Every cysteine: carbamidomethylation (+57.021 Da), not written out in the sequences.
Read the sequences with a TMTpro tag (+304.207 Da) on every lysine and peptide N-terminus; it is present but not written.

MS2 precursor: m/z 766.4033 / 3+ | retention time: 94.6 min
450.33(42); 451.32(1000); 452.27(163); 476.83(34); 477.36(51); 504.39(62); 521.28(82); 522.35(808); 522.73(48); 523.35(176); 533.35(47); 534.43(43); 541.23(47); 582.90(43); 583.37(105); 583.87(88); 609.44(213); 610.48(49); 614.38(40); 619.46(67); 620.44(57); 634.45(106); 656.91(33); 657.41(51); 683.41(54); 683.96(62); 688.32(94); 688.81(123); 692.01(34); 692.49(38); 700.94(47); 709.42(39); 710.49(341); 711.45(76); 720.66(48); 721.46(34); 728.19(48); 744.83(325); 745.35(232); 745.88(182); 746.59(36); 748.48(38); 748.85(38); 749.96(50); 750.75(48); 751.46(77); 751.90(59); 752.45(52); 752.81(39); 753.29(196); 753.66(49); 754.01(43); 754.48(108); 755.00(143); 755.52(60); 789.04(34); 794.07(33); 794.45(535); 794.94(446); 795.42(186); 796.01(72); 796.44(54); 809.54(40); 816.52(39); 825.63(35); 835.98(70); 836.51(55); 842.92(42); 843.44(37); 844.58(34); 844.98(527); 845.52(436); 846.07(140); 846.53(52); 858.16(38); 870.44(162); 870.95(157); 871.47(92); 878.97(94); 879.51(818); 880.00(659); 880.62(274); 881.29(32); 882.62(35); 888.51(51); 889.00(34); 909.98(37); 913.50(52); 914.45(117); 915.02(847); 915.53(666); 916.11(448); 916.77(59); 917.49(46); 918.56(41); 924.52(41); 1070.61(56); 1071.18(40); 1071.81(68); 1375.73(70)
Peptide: MCASYSELELVTSAK
Match confidence: very likely
Mods: only the fixed ones; Formula: C87[13C]14H167N19[15N]4O32S2; Calculated mass: 2296.1940 Da; Precursor error: -2.6 ppm; Matched intensity: 43%; Cleavages seen: 8 of 14; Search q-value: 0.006; Order not shown by the fragments: M1-Y5, S6-E7, L8-E9
Fragment matches: 451.32 (y1), 522.35 (y2), 609.44 (y3), 710.49 (y4), 809.54 (y5), 582.90 (y8^2), 917.49 (b5), 1375.73 (b9), 688.81 (b9^2), 744.83 (b10^2), 794.45 (b11^2), 844.98 (b12^2), 692.49 (y4-18), 879.51 (b13-18^2), 915.02 (b14-18^2), 452.27 (y1 iso1), 610.48 (y3 iso1), 711.45 (y4 iso1)

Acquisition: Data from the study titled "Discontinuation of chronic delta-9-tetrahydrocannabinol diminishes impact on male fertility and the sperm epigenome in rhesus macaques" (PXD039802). The sample was sourced from Macaca mulatta. Proteins were subjected to digestion with trypsin. Instrument: Orbitrap Fusion. Expect fragment mass errors of up to 0.5 m/z.